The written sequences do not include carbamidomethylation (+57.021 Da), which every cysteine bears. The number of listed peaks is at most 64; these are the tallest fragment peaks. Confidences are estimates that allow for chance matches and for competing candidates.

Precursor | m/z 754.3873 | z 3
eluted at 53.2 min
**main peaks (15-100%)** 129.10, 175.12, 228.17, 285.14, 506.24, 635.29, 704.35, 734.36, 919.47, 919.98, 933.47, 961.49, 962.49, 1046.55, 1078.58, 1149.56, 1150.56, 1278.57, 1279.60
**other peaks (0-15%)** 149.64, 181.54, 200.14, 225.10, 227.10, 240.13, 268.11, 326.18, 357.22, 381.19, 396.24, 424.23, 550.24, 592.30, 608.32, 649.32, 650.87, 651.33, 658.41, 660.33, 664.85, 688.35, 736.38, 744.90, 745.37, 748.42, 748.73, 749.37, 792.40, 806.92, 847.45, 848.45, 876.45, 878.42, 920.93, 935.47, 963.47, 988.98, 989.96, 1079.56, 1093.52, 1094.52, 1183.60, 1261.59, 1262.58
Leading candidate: AKSHPEVSIEHLGQVVQCSR - good
PTMs: only the fixed ones
Calculated mass: 2260.1382 Da
Precursor error: +0.8 ppm
Bonds covered: 9 of 19
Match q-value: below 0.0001
Protein match: Mucin-5AC (MUC5AC, P98088)
Protein's organism: Homo sapiens
Order taken from the database: A1-K2, S3-H4, P5-E10, Q14-V15, Q17-S19
Fragment matches: 175.12 is y1, 200.14 is b2, 396.24 is a4, 424.23 is b4, 550.24 is y4, 592.30 is y10++, 608.32 is b11++, 649.32 is y5, 664.85 is b12++, 704.35 is y12-H2O++, 748.73 is parent-NH3+++, 806.92 is b15++, 847.45 is b16-H2O++, 876.45 is y7, 919.47 is y16++, 919.98 is y16++ 13C, 933.47 is y8, 1046.55 is y9, 1183.60 is y10
Probable second peptide in the scan: VKEGMNIVEAMER (2+, m/z 753.38): 228.17 is b2, 357.22 is b3, 506.24 is y4, 635.29 is y5, 734.36 is y6

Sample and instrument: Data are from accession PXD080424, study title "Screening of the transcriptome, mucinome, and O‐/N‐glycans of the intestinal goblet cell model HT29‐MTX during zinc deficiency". The material is from Homo sapiens. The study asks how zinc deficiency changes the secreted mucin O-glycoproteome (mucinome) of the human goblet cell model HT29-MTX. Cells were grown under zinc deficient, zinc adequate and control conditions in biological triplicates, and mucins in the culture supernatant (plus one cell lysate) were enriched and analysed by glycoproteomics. Cleavage enzyme: trypsin. MS2 spectra: HCD, acquired on Orbitrap Eclipse.